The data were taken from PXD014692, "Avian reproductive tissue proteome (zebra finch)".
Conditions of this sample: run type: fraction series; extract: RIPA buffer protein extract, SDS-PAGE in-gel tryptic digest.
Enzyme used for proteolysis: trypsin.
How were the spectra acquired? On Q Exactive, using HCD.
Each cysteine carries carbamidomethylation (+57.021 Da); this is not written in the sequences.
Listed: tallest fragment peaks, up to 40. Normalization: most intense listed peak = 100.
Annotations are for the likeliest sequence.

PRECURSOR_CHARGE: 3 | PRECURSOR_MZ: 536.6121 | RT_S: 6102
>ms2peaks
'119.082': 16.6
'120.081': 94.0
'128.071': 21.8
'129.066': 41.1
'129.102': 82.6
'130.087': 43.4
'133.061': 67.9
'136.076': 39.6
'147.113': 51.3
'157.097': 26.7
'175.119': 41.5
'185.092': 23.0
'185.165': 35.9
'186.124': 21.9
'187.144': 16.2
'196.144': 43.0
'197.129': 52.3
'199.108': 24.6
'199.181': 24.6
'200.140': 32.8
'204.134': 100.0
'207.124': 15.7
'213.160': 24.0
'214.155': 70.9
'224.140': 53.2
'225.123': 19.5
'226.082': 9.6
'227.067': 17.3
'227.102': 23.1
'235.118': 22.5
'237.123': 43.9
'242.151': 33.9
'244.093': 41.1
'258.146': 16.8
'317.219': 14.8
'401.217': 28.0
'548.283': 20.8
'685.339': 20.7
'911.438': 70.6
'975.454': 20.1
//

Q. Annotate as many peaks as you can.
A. immonium F at 120.08 | y7 at 911.44 | y1 at 175.12 | b2 at 244.09 | y3 at 401.22 | y4 at 548.28 | y5 at 685.34 | b2-NH3 at 227.07 | b2-H2O at 226.08

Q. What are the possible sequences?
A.
1. DQQLVLPEHFPER (prob. 0.99)

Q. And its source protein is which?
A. BTB domain-containing protein (H0Z533), residues 120 to 132.

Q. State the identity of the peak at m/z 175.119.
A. The peak at m/z 175.119 belongs to y1, i.e. the last residue (R), charge 1+.